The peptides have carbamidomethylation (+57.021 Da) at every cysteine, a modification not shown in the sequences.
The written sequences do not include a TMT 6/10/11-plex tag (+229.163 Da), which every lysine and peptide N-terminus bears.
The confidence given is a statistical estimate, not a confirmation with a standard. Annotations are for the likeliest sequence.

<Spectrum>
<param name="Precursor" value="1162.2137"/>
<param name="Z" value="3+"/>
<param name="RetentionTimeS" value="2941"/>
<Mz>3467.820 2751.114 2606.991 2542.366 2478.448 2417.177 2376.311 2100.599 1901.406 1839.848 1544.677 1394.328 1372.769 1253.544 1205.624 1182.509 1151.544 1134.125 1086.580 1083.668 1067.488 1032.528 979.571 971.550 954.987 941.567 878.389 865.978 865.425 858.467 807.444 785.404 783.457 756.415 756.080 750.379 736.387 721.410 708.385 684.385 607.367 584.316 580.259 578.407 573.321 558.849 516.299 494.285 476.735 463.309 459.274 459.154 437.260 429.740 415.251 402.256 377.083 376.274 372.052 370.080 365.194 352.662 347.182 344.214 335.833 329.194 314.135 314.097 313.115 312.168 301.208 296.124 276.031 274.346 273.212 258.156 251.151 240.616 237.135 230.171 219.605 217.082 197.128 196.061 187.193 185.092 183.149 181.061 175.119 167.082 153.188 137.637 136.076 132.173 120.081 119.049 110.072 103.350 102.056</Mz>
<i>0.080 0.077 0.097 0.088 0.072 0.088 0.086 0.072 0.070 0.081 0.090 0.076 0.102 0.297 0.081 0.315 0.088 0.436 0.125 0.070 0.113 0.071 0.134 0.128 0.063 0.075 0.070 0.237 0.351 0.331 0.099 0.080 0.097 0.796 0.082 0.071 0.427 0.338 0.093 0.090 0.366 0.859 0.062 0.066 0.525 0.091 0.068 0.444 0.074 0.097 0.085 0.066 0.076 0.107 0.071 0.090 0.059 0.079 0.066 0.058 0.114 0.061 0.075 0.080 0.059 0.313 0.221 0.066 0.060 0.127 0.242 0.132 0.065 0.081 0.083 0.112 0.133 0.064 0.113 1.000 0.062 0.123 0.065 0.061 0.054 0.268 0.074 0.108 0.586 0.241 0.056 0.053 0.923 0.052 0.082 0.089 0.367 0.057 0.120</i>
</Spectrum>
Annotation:
102.056,E immonium
110.072,H immonium
120.081,F immonium
136.076,Y immonium
175.119,y1+
230.171,whole tag
258.156,y2-CH4SO+
273.212,a1+
301.208,b1+
365.194,IHN internal
402.256,b2+
459.274,b3+
494.285,y4-CH4SO+
516.299,b4+
573.321,b5+
607.367,y5-CH4SO+
708.385,a6+
721.410,y6-CH4SO+
736.387,b6+
785.404,y6+
858.467,y7-CH4SO+
865.425,b7+
971.550,y8-CH4SO+
1067.488,b9+
1086.580,y9-CH4SO+
1182.509,b10+
1253.544,b11+
1544.677,b13+
Candidate sequences:
  ATGGGYESDDAYQNSELSFLDIHNIHVM[Oxidation]R (prob. 0.90)
PTMs: oxidation on M28
Molecular formula: C147[13C]4H227N40[15N]O52S
Monoisotopic mass: 3483.6204 Da
Mass error: -0.3 ppm
Share of listed intensity explained: 48%
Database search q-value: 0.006
Stretches of unproven order: S8-D9, Y12-Q13, N14-H23, N24-M28

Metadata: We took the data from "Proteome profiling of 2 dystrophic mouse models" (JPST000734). Taxonomy: Mus musculus. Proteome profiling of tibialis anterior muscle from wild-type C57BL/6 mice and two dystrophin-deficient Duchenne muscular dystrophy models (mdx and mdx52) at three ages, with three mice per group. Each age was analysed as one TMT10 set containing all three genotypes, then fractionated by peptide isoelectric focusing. Conditions of this sample: strain: C57BL/6 background; material: tibialis anterior muscle; health: mixed: healthy and Duchenne muscular dystrophy models; multiplexed genotypes: wild type, mdx, mdx52 (3 mice each); fraction: IEF fraction 45. Enzyme: trypsin. Tandem mass spectra were obtained on Q Exactive by means of HCD fragmentation.